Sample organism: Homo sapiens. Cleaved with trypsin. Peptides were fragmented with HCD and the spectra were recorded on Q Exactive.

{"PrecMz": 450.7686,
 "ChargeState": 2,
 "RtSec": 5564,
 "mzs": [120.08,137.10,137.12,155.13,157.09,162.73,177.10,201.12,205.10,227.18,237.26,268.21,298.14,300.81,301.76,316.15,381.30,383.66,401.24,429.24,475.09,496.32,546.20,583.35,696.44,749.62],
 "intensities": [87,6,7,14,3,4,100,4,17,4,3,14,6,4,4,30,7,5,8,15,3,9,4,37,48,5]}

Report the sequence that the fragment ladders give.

A precursor at m/z 450.7686 with charge 2+ means a neutral mass of 899.523 Da.

y series from the C-terminal end, starting value H2O + H+ (19.018):
y1 155.13: +136.11 = K(+8.01)
y2 268.21: +113.08 = L/I
y3 381.30: +113.09 = L/I
y4 496.32: +115.02 = D
y5 583.35: +87.03 = S
y6 696.44: +113.09 = L/I
MH+ minus the last y ion: 204.09 = a gap (could be F + G, in either order)

So far the sequence reads [204.09]LSDLLK(+8), with masses in place of the unread parts. Read L as L or I.

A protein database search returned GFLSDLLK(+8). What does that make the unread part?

GF accounts for the 204.09 gap (calc. 204.090).
Peptide mass: 899.521 Da (calculated).

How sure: 0.99
Assigned peaks:
immonium F: 120.08
y1-H2O: 137.12
y1: 155.13
a2: 177.10
LS internal: 201.12
b2: 205.10
LL internal: 227.18
y2: 268.21
LSD-H2O internal: 298.14
LSD internal: 316.15
y3: 381.30
LSDL internal: 429.24
y4: 496.32
y5: 583.35
y6: 696.44